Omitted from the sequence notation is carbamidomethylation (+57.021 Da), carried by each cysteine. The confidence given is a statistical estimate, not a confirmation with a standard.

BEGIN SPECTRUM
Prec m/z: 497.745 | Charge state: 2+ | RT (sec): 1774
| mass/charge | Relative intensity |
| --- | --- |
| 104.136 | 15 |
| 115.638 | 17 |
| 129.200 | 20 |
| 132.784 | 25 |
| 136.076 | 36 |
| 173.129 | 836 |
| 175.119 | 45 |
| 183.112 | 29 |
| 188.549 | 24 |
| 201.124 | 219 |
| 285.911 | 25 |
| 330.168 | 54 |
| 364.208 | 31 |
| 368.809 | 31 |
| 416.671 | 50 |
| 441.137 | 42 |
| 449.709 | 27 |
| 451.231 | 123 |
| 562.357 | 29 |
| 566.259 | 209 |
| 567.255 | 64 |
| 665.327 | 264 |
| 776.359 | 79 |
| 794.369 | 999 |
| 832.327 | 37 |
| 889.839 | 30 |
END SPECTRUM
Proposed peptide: SIEVDFER
Estimated confidence: secure, 99%
PTMs: none | Formula: C43H67N11O16 | Cleavages seen: 5 of 7 | Organism: Ferrimicrobium acidiphilum | Neutral mass: 993.475 Da | Specificity: one end was not made by the enzyme
Peaks accounted for:
794.369,y(6)
173.129,a(2)
665.327,y(5)
201.124,b(2)
566.259,y(4)
451.231,y(3)
776.359,y(6)-H2O
330.168,b(3)
175.119,y(1)
183.112,b(2)-H2O

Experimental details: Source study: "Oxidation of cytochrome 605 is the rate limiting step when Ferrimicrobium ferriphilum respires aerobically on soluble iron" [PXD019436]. The biological source of the sample is Ferrimicrobium acidiphilum DSM 19497. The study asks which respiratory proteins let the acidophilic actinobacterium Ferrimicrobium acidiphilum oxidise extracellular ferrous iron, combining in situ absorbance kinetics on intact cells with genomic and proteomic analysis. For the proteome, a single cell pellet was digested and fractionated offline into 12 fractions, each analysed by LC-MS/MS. Conditions of this sample: strain: DSM 19497; material: cells. Proteins were cut into peptides with trypsin. Run on Orbitrap Fusion, fragmented with HCD.